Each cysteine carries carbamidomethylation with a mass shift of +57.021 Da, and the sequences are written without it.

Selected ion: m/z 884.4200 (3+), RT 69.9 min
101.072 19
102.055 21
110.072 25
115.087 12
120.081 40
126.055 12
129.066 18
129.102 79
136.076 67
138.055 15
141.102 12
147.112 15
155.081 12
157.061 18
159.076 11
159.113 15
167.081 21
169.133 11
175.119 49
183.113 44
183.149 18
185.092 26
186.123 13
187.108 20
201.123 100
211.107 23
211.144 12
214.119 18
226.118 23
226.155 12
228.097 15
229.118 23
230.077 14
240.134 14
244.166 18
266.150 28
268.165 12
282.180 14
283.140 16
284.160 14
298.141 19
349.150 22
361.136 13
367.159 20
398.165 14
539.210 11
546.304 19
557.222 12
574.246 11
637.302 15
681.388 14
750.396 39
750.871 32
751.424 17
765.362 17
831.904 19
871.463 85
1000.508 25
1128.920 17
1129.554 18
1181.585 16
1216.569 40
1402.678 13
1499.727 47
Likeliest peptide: EVSSADNVSVYPSVSEEPVENKER with an M+1 precursor
P(correct): 0.80
Close rivals: EVSSADN[Deamidated]VSVYPSVSEEPVENKER, probability 0.05
Deamidation and a 13C precursor both add about 1 Da.
Source protein: Protein TASOR 2 (TASOR2, Q5VWN6) | Residues: 1336-1359 | Species: Homo sapiens | Neutral mass: 2650.238 Da (M+1 peak)
Assignments, assuming the first:
175.119	y1 +R
546.304	y4 +NKE
871.463	y7 +PVE
1000.508	y8 +E
1129.554	y9 +E
1216.569	y10 +S
1402.678	y12 +SV
1499.727	y13 +P
831.904	y14 2+ +Y
229.118	b2 +EV
211.107	b2-H2O
298.141	b3-H2O
102.055	a1
201.123	a2
266.150	int. PSV-H2O
284.160	int. PSV
361.136	int. SSAD
136.076	Imm-Y

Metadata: The sample was obtained from Homo sapiens. Sample details: material: peripheral blood mononuclear cells; treatment: inflammatory stimulation; extract: nuclear proteins; method: Q Exactive LC-MS/MS. Enzyme used for proteolysis: trypsin. Precursors were fragmented using HCD.